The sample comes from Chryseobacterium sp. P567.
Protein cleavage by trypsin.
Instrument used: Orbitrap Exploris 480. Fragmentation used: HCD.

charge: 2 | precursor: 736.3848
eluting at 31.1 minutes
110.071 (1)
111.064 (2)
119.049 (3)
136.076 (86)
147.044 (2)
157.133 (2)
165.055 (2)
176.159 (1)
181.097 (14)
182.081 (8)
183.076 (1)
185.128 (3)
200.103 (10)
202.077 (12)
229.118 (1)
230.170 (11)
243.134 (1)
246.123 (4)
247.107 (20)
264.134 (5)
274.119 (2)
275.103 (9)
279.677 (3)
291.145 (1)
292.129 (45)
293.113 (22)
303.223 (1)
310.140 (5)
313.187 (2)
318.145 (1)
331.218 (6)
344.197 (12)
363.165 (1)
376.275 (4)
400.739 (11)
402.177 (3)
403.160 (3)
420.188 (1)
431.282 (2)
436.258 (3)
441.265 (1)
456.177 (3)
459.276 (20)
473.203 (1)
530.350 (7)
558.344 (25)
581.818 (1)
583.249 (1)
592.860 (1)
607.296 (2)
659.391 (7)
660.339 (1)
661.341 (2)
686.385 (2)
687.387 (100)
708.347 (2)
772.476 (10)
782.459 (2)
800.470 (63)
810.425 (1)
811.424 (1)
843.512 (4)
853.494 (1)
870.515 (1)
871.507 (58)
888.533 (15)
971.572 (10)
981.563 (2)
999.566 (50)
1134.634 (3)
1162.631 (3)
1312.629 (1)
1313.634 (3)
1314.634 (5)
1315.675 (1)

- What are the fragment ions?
  b(4) at 687.387, immonium Y at 136.076, b(5) at 800.470, b(6) at 871.507, b(7) at 999.566, y(2)-H2O at 292.129, b(3) at 558.344, y(2)-NH3 at 293.113, b(2) at 459.276, tag ion at 230.170, a(7) at 971.572, int(AQ) at 200.103, a(5) at 772.476, y(1) at 182.081, a(4) at 659.391, a(3) at 530.350, b(1) at 331.218, y(2) at 310.140, a(6) at 843.512, b(8) at 1162.631, int(LA) at 185.128, y(3)-NH3 at 456.177, a(8) at 1134.634, int(LAQ) at 313.187, a(2) at 431.282, b(5)-H2O at 782.459, b(7)-H2O at 981.563, int(LA-CO) at 157.133, int(QYQ) at 420.188, int(AQY) at 363.165, y(3) at 473.203, b(6)-H2O at 853.494, a(1) at 303.223, int(VE) at 229.118, b(2)-H2O at 441.265, int(EL) at 243.134, y(4)-H2O at 583.249

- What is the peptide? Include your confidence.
  [+229.1629]-TQVELAQYQY [99%]

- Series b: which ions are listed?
  b1, b2, b3, b4, b5, b6, b7 and b8.

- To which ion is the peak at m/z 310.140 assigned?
  m/z 310.140 represents y(2), namely the last 2 residues (QY), charge 1+.

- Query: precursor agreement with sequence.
  The m/z calculates to 736.3852, so the error is -0.5 ppm.

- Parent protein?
  GTPase HflX (hflX, A0AAD0YY08, Chryseobacterium indologenes), residues 126 to 135 (not unique: other genes encoding it, 1).